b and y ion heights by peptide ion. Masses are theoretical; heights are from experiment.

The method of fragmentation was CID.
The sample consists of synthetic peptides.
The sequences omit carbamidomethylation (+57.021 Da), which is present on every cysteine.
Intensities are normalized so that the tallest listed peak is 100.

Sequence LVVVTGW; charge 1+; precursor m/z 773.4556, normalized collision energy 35
262.119	9	y2
312.228	33	b3
363.166	15	y3
411.297	40	b4
462.235	42	y4
512.344	60	b5
561.303	32	y5
569.366	100	b6
660.372	4	y6

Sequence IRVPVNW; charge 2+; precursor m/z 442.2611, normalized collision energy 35
205.097	44	y1
270.192	12	b2
319.140	37	y2
340.216	6	b6^2+
369.261	24	b3
385.719	4	y6^2+
418.208	2	y3
515.261	18	y4
565.382	52	b5
614.330	16	y5
679.425	100	b6

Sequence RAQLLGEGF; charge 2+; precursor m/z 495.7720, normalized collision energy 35
166.086	24	y1
223.108	51	y2
228.146	2	b2
352.150	6	y3
356.204	13	b3
384.722	4	b7^2+
409.172	62	y4
413.233	25	b8^2+
469.288	24	b4
522.256	20	y5
582.372	100	b5
635.340	11	y6
639.394	15	b6
763.398	2	y7
768.436	82	b7
825.458	47	b8

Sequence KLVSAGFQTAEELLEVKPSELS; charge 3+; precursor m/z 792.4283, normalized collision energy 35
341.255	1	b3
348.177	1	y3
428.287	2	b4
532.261	20	y5
556.345	3	b6
557.821	1	y10^2+
566.803	1	b11^2+
622.343	2	y11^2+
631.325	9	b12^2+
660.356	24	y6
687.867	8	b13^2+
703.414	5	b7
722.383	3	y13^2+
744.409	15	b14^2+
759.425	16	y7
772.906	3	y14^2+
808.930	9	b15^2+
858.464	47	b16^2+
888.467	10	y8
922.512	54	b17^2+
938.981	2	y17^2+
971.038	1	b18^2+
1001.551	5	y9
1003.557	2	b10
1014.554	3	b19^2+
1067.549	4	y20^2+
1079.076	100	b20^2+
1124.091	2	y21^2+
1135.618	6	b21^2+
1243.678	1	y11

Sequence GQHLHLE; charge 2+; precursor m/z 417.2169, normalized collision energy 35
148.060	14	y1
186.087	18	b2
218.619	4	b4^2+
261.145	37	y2
287.148	8	b5^2+
323.146	22	b3
324.677	75	y5^2+
343.690	100	b6^2+
388.706	29	y6^2+
398.203	29	y3
436.230	16	b4
511.287	37	y4
573.289	59	b5
648.346	88	y5
686.373	18	b6